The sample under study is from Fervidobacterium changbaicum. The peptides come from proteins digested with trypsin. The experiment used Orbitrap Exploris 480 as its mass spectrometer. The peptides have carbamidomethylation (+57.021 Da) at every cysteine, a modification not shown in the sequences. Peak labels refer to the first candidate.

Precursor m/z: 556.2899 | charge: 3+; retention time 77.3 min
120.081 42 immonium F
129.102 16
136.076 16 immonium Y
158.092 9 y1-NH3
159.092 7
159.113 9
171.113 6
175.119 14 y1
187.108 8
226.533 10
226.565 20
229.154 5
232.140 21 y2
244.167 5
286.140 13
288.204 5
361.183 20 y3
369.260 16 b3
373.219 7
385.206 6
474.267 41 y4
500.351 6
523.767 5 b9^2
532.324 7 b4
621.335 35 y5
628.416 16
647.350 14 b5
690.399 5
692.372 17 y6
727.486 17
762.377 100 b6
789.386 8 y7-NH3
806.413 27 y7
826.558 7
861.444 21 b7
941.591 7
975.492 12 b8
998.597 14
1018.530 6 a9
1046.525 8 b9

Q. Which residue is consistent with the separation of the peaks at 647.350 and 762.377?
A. The residue mass of aspartate (D) is 115.027, which matches the gap of 115.027.

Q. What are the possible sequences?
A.
- RLVYDDVNAFLEGR [0.99]
Likely also present: LGDVVQVLIR [z=2] - b2 171.113, b3 286.140, y2 288.204, b4 385.206, y5 628.416, y6 727.486, y9 998.597